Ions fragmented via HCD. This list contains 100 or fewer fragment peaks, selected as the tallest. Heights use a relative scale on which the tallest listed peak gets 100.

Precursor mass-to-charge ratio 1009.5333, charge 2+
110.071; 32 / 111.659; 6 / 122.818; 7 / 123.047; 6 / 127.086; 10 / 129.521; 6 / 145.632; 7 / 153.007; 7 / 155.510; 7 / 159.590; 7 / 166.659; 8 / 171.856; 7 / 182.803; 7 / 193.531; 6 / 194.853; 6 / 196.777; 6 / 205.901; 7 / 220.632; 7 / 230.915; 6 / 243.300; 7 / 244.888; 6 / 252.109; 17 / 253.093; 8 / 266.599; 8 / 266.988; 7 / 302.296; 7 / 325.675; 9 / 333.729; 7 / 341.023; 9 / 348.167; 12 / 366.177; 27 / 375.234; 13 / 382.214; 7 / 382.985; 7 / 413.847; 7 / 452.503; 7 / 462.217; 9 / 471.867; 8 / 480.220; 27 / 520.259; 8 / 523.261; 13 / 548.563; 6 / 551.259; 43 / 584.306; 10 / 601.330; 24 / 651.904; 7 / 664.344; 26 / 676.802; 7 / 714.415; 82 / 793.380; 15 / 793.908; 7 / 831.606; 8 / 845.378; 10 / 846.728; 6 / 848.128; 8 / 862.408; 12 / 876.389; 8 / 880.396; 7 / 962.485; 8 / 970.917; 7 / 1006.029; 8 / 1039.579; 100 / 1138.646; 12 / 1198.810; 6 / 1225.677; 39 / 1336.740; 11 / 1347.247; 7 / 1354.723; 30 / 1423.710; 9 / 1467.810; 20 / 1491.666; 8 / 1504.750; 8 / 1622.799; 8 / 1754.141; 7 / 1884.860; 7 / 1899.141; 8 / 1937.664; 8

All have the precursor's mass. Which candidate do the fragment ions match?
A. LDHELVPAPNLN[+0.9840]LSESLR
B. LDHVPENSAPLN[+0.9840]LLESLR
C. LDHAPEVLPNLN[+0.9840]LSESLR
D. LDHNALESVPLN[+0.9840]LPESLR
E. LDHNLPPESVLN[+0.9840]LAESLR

D = LDHNALESVPLN[+0.9840]LPESLR.

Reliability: very strong, 99%
Annotation: 110.071 immonium H, 252.109 int(HN), 253.093 int(DH), 348.167 b3-H2O, 366.177 b3, 375.234 y3, 480.220 b4, 523.261 a5, 551.259 b5, 584.306 y5-NH3, 601.330 y5, 664.344 b6, 714.415 y6, 793.380 b7, 862.408 b8-H2O, 1039.579 y9, 1138.646 y10, 1225.677 y11, 1354.723 y12, 1467.810 y13